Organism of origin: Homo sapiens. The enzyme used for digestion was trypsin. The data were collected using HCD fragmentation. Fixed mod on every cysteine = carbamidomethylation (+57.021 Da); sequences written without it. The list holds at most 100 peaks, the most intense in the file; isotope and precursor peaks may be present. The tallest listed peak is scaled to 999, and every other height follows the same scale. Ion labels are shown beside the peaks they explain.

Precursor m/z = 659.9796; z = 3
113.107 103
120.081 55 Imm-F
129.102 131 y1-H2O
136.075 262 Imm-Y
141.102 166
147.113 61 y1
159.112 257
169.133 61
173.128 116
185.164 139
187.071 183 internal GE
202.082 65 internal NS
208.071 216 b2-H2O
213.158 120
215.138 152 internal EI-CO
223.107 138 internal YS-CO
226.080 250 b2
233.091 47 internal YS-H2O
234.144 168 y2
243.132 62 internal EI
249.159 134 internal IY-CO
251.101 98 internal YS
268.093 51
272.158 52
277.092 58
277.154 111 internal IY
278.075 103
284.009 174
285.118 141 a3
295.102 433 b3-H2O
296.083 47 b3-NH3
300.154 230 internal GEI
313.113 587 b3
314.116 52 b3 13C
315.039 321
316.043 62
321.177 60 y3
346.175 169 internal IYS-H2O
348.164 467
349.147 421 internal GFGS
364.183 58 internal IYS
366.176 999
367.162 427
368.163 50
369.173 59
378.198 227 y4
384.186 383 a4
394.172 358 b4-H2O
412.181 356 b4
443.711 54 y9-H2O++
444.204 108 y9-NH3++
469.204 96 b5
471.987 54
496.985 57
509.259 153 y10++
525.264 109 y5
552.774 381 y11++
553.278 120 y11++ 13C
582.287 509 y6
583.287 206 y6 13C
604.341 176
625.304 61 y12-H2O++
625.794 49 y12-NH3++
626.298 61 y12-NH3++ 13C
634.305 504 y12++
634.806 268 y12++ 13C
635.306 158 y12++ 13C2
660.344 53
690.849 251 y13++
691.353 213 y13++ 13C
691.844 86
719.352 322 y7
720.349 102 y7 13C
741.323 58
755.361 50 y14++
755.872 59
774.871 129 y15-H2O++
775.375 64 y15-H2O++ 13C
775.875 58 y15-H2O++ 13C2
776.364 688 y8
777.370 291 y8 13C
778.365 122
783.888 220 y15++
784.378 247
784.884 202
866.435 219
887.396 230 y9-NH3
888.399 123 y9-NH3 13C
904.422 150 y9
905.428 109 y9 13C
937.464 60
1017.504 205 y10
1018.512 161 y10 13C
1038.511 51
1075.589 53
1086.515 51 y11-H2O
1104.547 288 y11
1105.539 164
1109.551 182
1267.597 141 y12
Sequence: (pyro)-QNSVGEIYSLQGHGFGSSK
Posterior probability: 99%
Modified residues: cyclisation to pyroglutamate on the N-terminus; Molecular formula: C86H128N24O30; Calculated monoisotopic mass: 1976.9228 Da; Mass error: -3.0 ppm; Intensity explained: 69%; Bonds covered: 17 of 18; Protein: Docking protein 6 (DOK6, Q6PKX4); Position in protein: 275-293; Protein's organism: Homo sapiens; Observed mass: 1976.917 Da; Residues whose order the peaks leave open: Q1-N2